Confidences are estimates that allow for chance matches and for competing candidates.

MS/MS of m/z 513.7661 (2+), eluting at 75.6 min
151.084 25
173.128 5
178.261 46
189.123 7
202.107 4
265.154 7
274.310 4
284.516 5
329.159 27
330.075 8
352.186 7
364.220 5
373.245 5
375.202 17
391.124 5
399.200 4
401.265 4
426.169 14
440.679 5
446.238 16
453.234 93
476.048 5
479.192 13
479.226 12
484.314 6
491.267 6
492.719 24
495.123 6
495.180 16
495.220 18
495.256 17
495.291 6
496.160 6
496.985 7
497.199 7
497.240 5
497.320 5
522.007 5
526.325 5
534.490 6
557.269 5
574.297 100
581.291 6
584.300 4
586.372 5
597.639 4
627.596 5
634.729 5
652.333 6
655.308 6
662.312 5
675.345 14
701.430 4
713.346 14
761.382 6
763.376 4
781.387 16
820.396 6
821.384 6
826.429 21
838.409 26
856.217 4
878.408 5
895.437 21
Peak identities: {"189.12": "y2", "352.19": "y3", "375.20": "b3", "446.24": "b4", "453.23": "y4", "557.27": "b5-NH3", "574.30": "b5", "581.29": "y5", "652.33": "y6", "675.35": "b6", "781.39": "y7-H2O", "820.40": "b7-H2O", "821.38": "b7-NH3", "838.41": "b7", "878.41": "b8-NH3", "895.44": "b8"}
Peptide matches:
  NLFAQTYGL | 99%
Mods: none | Chemical formula: C48H71N11O14 | Monoisotopic mass: 1025.5182 Da | Error: -0.5 ppm | Matched intensity: 44% | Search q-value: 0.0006 | Protein: Ubiquitin-like modifier-activating enzyme 1 (UBA1, P22314) | Neutral mass: 1025.518 Da | Order taken from the database: N1-F3

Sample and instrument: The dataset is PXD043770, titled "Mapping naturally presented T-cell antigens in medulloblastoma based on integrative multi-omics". In terms of species, the sample is from Homo sapiens. The sample: material: brain tumor tissue; clinical group: medulloblastoma; extract: HLA class I immunoprecipitation (W6/32). Sample preparation did not include digestion with a protease. Mass spectrometer Orbitrap Fusion Lumos, fragmentation CID.